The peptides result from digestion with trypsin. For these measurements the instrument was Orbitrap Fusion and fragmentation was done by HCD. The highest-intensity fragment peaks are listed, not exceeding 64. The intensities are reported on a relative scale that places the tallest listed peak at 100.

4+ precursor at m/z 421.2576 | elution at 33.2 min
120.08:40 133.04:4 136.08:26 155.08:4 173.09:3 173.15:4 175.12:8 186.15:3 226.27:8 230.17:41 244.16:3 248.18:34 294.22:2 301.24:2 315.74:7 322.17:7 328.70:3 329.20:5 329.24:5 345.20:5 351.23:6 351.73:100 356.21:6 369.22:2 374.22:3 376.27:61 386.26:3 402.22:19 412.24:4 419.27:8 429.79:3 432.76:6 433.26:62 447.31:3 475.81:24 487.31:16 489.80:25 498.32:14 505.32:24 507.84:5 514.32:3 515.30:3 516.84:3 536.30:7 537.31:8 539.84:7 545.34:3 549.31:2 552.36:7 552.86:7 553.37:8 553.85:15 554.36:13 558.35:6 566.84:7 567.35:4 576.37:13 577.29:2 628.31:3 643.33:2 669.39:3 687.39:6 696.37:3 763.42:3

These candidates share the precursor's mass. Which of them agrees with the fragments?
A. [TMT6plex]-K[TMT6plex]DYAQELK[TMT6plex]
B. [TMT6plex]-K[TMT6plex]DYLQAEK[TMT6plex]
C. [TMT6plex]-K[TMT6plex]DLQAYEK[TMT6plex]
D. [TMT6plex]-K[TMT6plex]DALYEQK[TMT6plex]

B, peptide [TMT6plex]-K[TMT6plex]DYLQAEK[TMT6plex]. b and y ions matched: 4 for A, 6 for B, 4 for C and 3 for D.

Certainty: 99%
Assigned peaks: 376.27 (y(1)), 505.32 (y(2)), 294.22 (b(1)(2+)), 351.73 (b(2)(2+)), 433.26 (b(3)(2+)), 489.80 (b(4)(2+)), 487.31 (y(2)-18), 244.16 (y(2)-18(2+)), 558.35 (y(3)-18), 136.08 (imm(Y)), 230.17 (intact tag)